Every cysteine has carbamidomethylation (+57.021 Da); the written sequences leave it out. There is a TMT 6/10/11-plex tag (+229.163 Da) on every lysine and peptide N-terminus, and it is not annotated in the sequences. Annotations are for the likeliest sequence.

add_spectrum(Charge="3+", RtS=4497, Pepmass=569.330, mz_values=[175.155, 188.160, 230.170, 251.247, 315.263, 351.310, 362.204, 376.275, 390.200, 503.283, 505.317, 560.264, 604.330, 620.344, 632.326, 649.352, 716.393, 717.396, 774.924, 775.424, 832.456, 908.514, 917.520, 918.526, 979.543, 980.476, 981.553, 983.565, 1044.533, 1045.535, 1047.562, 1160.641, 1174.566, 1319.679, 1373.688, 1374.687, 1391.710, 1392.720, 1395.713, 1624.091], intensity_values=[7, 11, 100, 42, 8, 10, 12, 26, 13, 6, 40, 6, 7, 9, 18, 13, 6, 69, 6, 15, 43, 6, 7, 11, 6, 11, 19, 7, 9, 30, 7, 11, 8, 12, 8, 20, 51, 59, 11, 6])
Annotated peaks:
- 376.275: y1
- 505.317: y2
- 620.344: y3
- 717.396: y4
- 390.200: b1
- 503.283: b2
- 632.326: b3
- 362.204: a1
- 604.330: a3
- 230.170: tag ion
ID: CLEKPDEK, probability 99%
Modified residues: only the fixed ones; Share of listed intensity explained: 39%; Bond coverage: 7 of 7; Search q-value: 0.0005; Protein: Uncharacterized protein (MGAL_10B037996, A0A8B6BYY3); Position in protein: 213-220; Taxon: Mytilus galloprovincialis; Measured neutral mass: 1704.968 Da; Order taken from the database: none

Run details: The sample was prepared from Mytilus galloprovincialis. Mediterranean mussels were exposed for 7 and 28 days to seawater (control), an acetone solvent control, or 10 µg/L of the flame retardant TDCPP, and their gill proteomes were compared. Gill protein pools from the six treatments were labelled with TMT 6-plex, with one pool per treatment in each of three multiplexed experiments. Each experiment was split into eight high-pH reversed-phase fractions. Recorded for this sample: run type: fraction series; material: gills; mixed conditions: control, solvent control (acetone) and TDCPP 10 µg/L at 7 and 28 days; extract: high pH reversed-phase peptide fraction; fraction: fraction 4. For digestion, trypsin was used. The mass spectrometer used for acquisition was LTQ Orbitrap Elite.